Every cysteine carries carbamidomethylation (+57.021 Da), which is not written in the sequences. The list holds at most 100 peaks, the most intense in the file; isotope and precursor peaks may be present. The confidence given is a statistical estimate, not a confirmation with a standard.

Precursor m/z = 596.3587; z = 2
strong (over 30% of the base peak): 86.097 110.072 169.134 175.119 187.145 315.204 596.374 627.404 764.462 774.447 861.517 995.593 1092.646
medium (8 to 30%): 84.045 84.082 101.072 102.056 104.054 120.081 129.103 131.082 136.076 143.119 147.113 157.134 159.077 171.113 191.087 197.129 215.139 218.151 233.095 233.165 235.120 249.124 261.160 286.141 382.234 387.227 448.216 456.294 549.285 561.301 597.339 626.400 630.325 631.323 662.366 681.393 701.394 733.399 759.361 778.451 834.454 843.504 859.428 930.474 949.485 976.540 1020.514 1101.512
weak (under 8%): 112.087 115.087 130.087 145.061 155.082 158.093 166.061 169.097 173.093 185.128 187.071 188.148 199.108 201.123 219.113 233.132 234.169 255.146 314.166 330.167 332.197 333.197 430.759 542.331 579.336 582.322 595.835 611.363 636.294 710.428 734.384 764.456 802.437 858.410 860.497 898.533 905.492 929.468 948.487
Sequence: VPPGSLVAGVPAK [secure]
Formula: C55H94N14O15; Theoretical neutral mass: 1190.7023 Da; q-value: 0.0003; Protein's organism: Streptomyces rimosus; Observed mass: 1190.703 Da
Peak labels: 84.082 immonium K-NH3, 86.097 immonium L/I, 129.103 y1-H2O, 130.087 y1-NH3, 147.113 y1, 169.134 a2, 197.129 b2, 201.123 y2-NH3, 218.151 y2, 315.204 y3, 333.197 b4-H2O, 542.331 y6, 778.451 b9, 898.533 y10, 995.593 y11, 1092.646 y12

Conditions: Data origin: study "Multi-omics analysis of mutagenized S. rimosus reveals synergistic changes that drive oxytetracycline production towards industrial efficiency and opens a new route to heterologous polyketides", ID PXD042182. Sample organism: Streptomyces rimosus subsp. rimosus. The sample: material: cells. Proteins were proteolysed with trypsin. Instrument | Q Exactive HF. Peaks come from MaxQuant's processed lists, in which most multiply charged fragments are given as 1+.